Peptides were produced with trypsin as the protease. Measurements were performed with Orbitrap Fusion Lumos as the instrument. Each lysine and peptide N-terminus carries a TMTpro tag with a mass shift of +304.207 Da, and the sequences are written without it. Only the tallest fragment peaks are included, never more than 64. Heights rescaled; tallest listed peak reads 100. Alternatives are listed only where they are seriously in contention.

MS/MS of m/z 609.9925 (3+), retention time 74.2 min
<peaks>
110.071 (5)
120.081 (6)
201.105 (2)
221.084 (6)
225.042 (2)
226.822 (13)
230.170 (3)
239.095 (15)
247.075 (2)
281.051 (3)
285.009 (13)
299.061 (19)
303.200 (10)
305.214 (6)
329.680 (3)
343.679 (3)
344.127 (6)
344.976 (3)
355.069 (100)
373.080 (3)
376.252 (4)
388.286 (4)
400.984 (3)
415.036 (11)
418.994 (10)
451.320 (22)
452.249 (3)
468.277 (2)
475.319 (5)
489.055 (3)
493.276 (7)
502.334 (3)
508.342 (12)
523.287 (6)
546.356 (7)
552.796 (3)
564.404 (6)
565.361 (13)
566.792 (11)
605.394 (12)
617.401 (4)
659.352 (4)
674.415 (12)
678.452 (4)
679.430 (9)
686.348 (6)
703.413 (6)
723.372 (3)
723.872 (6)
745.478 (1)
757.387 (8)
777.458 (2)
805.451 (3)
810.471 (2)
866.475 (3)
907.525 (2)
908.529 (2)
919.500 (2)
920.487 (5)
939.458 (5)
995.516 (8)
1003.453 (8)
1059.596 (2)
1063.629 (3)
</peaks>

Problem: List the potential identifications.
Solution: M[+15.9949]AYAMDFINK
Est. probability: 99%

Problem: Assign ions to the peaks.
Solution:
m/z 120.08: imm F
m/z 305.21: intact tag
m/z 451.32: y1
m/z 452.25: b1
m/z 523.29: b2
m/z 565.36: y2
m/z 678.45: y3
m/z 686.35: b3
m/z 757.39: b4
m/z 939.46: b6-CH4SO
m/z 1003.45: b6
Likely also present: GMPLYEHIAELNGTPGK, 4+, precursor 609.59. Ions: b2 493.28, y2 508.34, y3 605.39, b4 703.41, b5 866.48, b6 995.52